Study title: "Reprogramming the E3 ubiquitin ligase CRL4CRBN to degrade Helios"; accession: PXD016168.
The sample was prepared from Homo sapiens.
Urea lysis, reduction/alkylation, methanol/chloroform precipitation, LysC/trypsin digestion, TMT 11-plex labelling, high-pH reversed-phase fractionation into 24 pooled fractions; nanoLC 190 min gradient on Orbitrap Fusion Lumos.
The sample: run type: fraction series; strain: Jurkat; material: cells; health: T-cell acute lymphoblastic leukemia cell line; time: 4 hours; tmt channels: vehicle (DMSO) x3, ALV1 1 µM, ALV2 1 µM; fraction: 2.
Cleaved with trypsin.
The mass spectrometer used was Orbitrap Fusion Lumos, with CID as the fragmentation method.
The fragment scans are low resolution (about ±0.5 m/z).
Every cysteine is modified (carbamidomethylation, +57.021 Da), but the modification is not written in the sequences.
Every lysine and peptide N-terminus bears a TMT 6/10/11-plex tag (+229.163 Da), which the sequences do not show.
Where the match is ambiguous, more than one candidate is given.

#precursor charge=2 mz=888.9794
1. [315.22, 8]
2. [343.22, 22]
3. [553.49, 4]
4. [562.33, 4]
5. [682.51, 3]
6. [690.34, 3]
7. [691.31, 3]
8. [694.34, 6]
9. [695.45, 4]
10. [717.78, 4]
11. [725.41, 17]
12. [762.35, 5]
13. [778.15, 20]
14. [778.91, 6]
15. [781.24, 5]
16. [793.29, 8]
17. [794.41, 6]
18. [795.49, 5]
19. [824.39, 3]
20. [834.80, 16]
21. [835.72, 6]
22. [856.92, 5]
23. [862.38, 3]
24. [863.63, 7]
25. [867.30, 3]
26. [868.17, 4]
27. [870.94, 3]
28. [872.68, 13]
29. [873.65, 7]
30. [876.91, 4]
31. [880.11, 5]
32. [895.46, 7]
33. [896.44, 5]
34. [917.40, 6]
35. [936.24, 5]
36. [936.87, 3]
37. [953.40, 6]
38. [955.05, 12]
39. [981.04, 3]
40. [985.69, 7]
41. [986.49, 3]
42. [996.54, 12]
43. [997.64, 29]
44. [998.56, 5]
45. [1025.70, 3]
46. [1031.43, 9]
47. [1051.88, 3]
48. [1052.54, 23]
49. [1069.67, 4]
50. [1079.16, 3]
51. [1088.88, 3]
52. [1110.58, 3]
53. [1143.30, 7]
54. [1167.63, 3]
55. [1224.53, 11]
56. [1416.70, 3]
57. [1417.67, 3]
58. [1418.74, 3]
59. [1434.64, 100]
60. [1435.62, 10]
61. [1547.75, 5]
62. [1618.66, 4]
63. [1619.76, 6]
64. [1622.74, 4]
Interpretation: LPIGDVATQYFAD[Dehydrated]R
ID confidence: 0.30
Other candidates: LPIGDVAT[Dehydrated]QYFADR - 0.30
Too few site-determining ions to place the modification firmly.
Measured neutral mass: 1775.944 Da
Fragment annotation (top candidate):
* 315.22 = a1
* 343.22 = b1 or y3
* 553.49 = b3
* 717.78 = y13^2
* 725.41 = b5
* 781.24 = y6
* 824.39 = b6
* 880.11 = p-H2O^2
* 895.46 = b7
* 896.44 = b7 M+1
* 953.40 = y8
* 996.54 = b8
* 1052.54 = y9
* 1167.63 = y10
* 1224.53 = y11
* 1434.64 = y13
* 1435.62 = y13 M+1